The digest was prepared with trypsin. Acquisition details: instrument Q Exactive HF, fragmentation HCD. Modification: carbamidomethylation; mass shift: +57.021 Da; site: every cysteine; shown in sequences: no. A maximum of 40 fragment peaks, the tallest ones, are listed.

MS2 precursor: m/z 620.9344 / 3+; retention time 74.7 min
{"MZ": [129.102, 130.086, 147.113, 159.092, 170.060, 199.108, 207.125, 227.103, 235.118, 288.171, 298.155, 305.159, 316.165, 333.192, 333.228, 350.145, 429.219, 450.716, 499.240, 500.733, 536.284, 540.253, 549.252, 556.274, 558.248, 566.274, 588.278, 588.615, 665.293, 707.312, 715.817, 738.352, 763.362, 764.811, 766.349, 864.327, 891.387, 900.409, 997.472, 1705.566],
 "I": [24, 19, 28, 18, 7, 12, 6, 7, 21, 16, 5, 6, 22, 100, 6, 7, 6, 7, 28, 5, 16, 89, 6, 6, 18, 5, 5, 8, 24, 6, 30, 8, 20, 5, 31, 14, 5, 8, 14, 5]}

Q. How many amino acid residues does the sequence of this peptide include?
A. Its length is 15 residues.

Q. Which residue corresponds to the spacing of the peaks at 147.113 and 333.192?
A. It works out to 186.079, which fits tryptophan (W) (residue mass 186.079).

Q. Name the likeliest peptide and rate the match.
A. DRNAT(ph)PEPHDVTDWK - 0.99

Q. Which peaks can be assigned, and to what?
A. y1 (147.113) | y2 (333.192) | y6 (763.362) | y7(2+) (450.716) | y8 (997.472) | y8(2+) (499.240) | b7 (864.327) | b13(2+) (764.811) | y1-H2O (129.102) | y1-NH3 (130.086) | y2-NH3 (316.165) | b5-H3PO4 (540.253) | b7-H3PO4 (766.349) | b9-H3PO4(2+) (500.733) | b10-H3PO4(2+) (558.248) | b13-H3PO4(2+) (715.817) | p-H3PO4(3+) (588.278) | internal-PE-CO (199.108) | internal-PH-CO (207.125) | internal-PE (227.103) | internal-PH (235.118) | internal-PHD (350.145) | internal-PHDVTD (665.293) | Imm-W (159.092) | p-H3PO4(3+) M+1 (588.615)

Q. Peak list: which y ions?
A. y1, y2, y6, y7 and y8.

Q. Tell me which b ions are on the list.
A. b7 and b13.

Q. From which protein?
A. LNS2/PITP domain-containing protein (lpin-1, Q9XXT5), residues 325 to 339.